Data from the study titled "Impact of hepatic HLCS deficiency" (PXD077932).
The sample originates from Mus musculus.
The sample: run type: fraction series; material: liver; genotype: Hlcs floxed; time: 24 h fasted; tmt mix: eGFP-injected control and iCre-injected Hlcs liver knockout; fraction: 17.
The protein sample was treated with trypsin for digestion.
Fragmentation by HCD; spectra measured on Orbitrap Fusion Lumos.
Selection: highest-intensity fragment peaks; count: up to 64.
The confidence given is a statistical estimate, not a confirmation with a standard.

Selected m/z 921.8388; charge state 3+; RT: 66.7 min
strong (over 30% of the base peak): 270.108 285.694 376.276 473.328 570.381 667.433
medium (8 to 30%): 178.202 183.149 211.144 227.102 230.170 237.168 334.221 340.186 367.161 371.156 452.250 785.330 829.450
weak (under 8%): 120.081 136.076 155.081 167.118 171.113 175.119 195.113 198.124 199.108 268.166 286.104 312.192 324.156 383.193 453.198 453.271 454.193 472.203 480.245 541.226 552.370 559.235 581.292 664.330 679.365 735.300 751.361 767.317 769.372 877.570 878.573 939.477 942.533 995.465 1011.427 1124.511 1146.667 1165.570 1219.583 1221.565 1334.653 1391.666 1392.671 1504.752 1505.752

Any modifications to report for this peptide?
Yes, record a TMT 6/10/11-plex tag on K25.

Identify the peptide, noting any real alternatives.
GIPLPTGDTSPEPELLPGDPLPPPK(+229.16), probability 99%

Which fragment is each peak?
{"667.433": "y4", "473.328": "y2", "570.381": "y3", "285.694": "y3^2", "376.276": "y1", "270.108": "internal-PGD", "334.221": "y4^2", "227.102": "internal-PE", "367.161": "internal-PGDP", "183.149": "internal-IP-CO", "371.156": "internal-PTGD", "230.170": "intact tag", "340.186": "internal-PEL", "211.144": "internal-IP", "237.168": "y2^2", "480.245": "internal-PGDPL", "199.108": "internal-PT", "268.166": "b3", "1165.570": "b12", "383.193": "internal-LPGD", "581.292": "internal-PLPTGD", "559.235": "internal-PTGDTS", "1392.671": "b14+i", "453.198": "internal-PEPE", "1146.667": "y9", "453.271": "internal-PELL", "195.113": "internal-PP", "1505.752": "b15+i", "1391.666": "b14", "878.573": "y6+i", "877.570": "y6", "155.081": "internal-PG", "552.370": "y3-H2O", "679.365": "internal-PEPELL", "1504.752": "b15", "939.477": "b10", "324.156": "internal-PEP", "167.118": "internal-PP-CO", "171.113": "b2", "312.192": "internal-LPT", "472.203": "internal-PTGDT"}

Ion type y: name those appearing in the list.
y1, y2, y3, y4, y6 and y9.